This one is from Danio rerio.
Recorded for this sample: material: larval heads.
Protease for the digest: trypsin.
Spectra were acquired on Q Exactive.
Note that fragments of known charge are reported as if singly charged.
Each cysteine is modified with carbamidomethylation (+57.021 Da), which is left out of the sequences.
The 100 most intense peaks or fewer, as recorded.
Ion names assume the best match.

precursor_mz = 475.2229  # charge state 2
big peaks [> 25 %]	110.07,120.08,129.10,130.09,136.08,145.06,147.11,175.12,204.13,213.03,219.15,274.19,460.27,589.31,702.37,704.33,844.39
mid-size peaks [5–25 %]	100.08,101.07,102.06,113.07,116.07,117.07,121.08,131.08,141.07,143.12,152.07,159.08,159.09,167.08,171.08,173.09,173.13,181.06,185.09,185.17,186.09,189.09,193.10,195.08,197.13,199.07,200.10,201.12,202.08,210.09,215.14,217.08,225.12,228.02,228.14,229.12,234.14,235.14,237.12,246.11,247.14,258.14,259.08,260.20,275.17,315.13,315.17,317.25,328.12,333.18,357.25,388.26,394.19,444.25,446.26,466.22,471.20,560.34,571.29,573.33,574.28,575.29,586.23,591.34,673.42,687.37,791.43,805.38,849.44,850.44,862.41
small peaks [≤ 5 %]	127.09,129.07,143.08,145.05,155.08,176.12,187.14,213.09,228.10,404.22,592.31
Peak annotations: 102.06 (imm(E)), 117.07 (a2), 145.06 (b2), 159.09 (imm(W)), 175.12 (y1), 176.12 (y1 isotope), 228.10 (b3-18), 246.11 (b3), 274.19 (y2), 394.19 (y6-18^2), 460.27 (y3), 466.22 (p-18^2), 571.29 (y4-18), 589.31 (y4), 704.33 (y5), 805.38 (y6), 844.39 (y7-18), 862.41 (y7)
Match: SGTDEWVR
Confidence: near certain, 99%
Other candidates: none
Modified residues: none
Calculated mass: 948.4301 Da
Precursor error: +1.2 ppm
Explained intensity: 30%
Bonds covered: 7 of 7
Order not fixed by the main ion series: none